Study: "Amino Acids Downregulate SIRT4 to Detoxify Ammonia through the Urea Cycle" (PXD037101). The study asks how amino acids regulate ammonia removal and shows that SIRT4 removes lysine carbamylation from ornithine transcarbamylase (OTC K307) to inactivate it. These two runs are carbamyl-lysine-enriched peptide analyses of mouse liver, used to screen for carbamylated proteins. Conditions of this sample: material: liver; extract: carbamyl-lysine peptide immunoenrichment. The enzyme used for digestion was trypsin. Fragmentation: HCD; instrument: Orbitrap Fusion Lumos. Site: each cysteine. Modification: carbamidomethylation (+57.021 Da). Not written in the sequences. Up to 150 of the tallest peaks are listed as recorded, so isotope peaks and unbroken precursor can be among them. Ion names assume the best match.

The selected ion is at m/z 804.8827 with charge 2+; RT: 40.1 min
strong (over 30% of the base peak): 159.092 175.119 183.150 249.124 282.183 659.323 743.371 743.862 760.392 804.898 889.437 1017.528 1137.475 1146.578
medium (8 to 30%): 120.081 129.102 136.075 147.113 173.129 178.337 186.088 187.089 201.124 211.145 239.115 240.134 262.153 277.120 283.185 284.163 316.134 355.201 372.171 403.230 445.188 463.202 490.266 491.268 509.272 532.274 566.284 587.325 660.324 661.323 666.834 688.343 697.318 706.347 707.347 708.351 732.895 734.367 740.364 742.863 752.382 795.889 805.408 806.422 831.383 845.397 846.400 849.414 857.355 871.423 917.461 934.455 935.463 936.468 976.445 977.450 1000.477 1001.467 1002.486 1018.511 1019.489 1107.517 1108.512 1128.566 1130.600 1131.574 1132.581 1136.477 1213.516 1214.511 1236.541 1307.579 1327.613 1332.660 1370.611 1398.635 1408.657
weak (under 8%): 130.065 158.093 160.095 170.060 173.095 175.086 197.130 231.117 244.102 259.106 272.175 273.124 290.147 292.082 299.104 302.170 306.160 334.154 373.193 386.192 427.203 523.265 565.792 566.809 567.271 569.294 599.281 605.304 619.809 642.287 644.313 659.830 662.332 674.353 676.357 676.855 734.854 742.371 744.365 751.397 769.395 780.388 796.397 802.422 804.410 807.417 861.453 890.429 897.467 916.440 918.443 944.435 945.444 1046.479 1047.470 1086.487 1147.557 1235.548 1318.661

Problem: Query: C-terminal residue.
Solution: Arginine (R)

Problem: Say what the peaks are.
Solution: [(120.081, "immonium F"), (158.093, "y1-NH3"), (159.092, "immonium W"), (160.095, "immonium W iso1"), (175.119, "y1"), (249.124, "a2"), (259.106, "b2-H2O"), (273.124, "y2-NH3"), (277.120, "b2"), (290.147, "y2"), (316.134, "WE internal"), (403.230, "y3"), (445.188, "b3-H2O"), (463.202, "b3"), (509.272, "y8^2"), (532.274, "y4"), (661.323, "y5"), (662.332, "y5 iso1"), (666.834, "y10^2"), (740.364, "y11^2"), (742.371, "y6-H2O"), (743.371, "y6-NH3"), (760.392, "y6"), (795.889, "p-H2O^2"), (796.397, "p-H2O^2 iso1"), (831.383, "b6-H2O"), (871.423, "y7-H2O"), (889.437, "y7"), (1017.528, "y8"), (1128.566, "y9-H2O"), (1146.578, "y9"), (1332.660, "y10")]

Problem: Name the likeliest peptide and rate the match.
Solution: EFWEKEVEEIDR - very high, 99%

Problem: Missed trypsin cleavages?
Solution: 1 skipped, after K5.

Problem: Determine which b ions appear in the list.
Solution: b2 and b3.